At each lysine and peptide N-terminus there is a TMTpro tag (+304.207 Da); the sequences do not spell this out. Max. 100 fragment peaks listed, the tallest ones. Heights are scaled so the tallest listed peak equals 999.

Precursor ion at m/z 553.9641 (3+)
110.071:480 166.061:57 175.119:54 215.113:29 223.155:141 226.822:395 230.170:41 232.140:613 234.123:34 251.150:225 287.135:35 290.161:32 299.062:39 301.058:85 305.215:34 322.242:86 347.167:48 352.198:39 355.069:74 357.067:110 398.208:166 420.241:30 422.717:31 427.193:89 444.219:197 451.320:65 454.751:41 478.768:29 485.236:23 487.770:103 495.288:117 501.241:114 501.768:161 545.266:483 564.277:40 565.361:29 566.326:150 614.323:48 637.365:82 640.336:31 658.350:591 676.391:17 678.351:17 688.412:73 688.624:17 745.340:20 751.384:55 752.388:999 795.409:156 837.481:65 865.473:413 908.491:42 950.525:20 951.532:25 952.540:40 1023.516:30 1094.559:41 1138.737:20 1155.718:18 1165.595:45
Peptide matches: {"W[+3.9949]AADIHITPDGR": "strong, 90%"}
Calculated monoisotopic mass: 1658.8701 Da
Error: +0.2 ppm
Matched intensity: 75%
Bond coverage: 11 of 11
Order not fixed by the main ion series: none
Ions assigned:
- 110.071: immonium H
- 175.119: y1
- 215.113: y2-NH3
- 223.155: internal IH-CO
- 232.140: y2
- 251.150: internal IH
- 305.215: whole tag
- 347.167: y3
- 352.198: internal HIT
- 398.208: y7++
- 427.193: y4-NH3
- 444.219: y4
- 454.751: y8++
- 495.288: b1
- 501.768: b6++
- 545.266: y5
- 566.326: b2
- 637.365: b3
- 640.336: y6-H2O
- 658.350: y6
- 752.388: b4
- 795.409: y7
- 837.481: a5
- 865.473: b5
- 908.491: y8
- 1023.516: y9
- 1094.559: y10
- 1165.595: y11

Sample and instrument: Digestion of the proteins employed trypsin. Spectra from Orbitrap Fusion Lumos.